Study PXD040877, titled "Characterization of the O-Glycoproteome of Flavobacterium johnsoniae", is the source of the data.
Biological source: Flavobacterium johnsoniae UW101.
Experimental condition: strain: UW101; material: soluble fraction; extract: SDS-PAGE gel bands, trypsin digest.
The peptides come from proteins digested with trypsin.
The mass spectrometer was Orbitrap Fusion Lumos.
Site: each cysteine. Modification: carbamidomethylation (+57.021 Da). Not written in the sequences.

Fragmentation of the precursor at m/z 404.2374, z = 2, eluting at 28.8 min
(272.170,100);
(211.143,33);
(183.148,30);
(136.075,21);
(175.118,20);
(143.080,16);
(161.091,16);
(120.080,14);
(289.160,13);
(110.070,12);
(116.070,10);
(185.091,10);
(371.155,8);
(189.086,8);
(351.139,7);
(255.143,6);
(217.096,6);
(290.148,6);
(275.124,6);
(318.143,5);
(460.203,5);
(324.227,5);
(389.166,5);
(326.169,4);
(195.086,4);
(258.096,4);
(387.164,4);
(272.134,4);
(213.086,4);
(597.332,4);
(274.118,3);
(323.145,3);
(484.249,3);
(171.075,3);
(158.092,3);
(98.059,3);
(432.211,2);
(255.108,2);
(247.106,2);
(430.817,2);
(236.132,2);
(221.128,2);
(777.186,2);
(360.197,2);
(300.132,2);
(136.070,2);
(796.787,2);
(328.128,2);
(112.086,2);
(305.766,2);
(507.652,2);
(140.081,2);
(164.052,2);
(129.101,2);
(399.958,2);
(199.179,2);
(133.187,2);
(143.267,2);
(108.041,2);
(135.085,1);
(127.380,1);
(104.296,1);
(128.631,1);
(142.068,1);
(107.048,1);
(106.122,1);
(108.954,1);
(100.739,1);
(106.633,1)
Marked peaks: 112.086 is R-NH3 immonium | 158.092 is y1-NH3 | 175.118 is y1 | 183.148 is a2 | 185.091 is internal-PD-CO | 211.143 is b2 | 213.086 is internal-PD | 255.143 is y2-NH3 | 272.170 is y2 | 324.227 is b3 | 326.169 is internal-LPD | 484.249 is y4 | 597.332 is y5
ID: PLLPDPR (prob. 0.80)
Precursor neutral mass: 806.460 Da